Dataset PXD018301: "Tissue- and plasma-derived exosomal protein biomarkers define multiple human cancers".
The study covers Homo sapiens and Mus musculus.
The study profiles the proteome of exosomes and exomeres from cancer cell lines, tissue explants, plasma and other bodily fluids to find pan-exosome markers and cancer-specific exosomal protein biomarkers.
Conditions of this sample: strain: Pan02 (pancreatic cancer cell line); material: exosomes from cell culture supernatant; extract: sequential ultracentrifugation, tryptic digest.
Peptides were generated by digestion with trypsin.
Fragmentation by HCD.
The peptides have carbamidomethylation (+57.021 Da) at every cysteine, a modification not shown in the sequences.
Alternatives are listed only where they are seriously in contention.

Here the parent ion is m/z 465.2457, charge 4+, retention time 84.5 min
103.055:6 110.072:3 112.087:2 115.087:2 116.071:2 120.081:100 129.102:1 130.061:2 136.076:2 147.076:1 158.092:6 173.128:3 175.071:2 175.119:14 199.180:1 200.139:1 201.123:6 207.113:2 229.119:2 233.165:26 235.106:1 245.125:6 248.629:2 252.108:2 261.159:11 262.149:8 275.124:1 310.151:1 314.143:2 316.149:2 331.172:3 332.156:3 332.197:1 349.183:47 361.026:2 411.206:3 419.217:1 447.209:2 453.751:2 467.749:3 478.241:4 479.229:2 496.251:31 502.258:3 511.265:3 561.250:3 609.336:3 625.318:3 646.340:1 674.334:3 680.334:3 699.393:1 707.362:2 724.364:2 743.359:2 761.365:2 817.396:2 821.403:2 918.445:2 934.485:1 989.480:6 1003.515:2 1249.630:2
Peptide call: FLATHHNLSLDIFSSR
Conf.: firm, 99%
Modified residues: none
Chemical formula: C84H128N24O24
Error: +0.2 ppm
Intensity explained: 87%
Bonds covered: 12 of 15
Precursor neutral mass: 1856.954 Da
Residues whose order the peaks leave open: F1-L2, T4-H6
Matched peaks: imm F = 120.081 | y3 = 349.183 | y4 = 496.251 | a2 = 233.165 | y1 = 175.119 | b2 = 261.159 | y2 = 262.149 | internal LS = 201.123 | y1-NH3 = 158.092 | y2-NH3 = 245.125 | y4-H2O = 478.241 | imm H = 110.072 | b11²⁺ = 625.318 | y5 = 609.336 | y3-NH3 = 332.156 | y3-H2O = 331.172 | b9-H2O²⁺ = 502.258 | internal LS-CO = 173.128 | b9²⁺ = 511.265 | b7²⁺ = 411.206 | b8²⁺ = 467.749 | y6 = 724.364 | b11 = 1249.630 | internal SLD = 316.149 | y4-NH3 = 479.229 | internal SS = 175.071 | imm R-NH3 = 112.087 | b7 = 821.403 | b6 = 707.362 | internal ATHH = 447.209 | internal LD = 229.119 | internal FS-CO = 207.113 | internal HN = 252.108 | y4²⁺ = 248.629 | b9-H2O = 1003.515 | internal SS-CO = 147.076 | b3 = 332.197 | internal FS = 235.106 | internal HH = 275.124 | internal ATH = 310.151 | b8 = 934.485